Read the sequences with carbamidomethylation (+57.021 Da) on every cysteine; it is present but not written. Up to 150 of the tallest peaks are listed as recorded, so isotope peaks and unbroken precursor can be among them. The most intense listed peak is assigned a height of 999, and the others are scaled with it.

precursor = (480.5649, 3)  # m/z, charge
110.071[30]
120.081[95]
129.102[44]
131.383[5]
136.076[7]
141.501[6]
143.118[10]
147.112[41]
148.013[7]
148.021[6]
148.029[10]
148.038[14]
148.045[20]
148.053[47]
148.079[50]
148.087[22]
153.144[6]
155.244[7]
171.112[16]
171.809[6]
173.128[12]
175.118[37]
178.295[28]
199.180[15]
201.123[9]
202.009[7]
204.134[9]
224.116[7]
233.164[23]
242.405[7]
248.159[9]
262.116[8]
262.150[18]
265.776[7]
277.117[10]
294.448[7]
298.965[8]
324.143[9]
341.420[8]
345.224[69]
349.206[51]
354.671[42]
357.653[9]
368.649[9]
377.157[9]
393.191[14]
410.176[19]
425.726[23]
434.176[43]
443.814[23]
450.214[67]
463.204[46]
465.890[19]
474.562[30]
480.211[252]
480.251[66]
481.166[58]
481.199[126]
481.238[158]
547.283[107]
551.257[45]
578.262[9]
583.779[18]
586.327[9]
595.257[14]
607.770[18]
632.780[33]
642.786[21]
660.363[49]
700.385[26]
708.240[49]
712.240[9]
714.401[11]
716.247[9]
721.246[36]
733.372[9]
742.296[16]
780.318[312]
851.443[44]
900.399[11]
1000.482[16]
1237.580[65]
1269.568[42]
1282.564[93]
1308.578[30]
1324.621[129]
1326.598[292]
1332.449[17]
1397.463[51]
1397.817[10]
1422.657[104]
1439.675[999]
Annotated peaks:
175.118,y1 +R
345.224,y3 +GL
547.283,y5 +SD
660.363,y6 +L
578.262,y10²⁺
1269.568,y11 +N
1326.598,y12 +G
171.112,b2 +IG
780.318,b7
1308.578,y12-H2O
143.118,a2
474.562,precursor-H2O³⁺
1439.675,precursor
Peptide matches:
- IGNLQTDLSDGLR + a calcium ion in place of two protons (+37.947 Da) (site open) - fairly confident
Source protein: Filamin-B (FLNB, O75369)
Position in protein: 37-49
Organism: Homo sapiens

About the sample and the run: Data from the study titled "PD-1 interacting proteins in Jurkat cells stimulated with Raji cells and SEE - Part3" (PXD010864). Origin (species): Homo sapiens. The sample: strain: Jurkat T cells with Raji B cells; material: cell lysate; extract: Strep-Tactin affinity purification of PD-1 complexes. The proteins had been digested by trypsin. Instrument | Orbitrap Fusion Lumos. Multiply charged fragments may be listed at their singly charged m/z, since the data were charge-deconvoluted.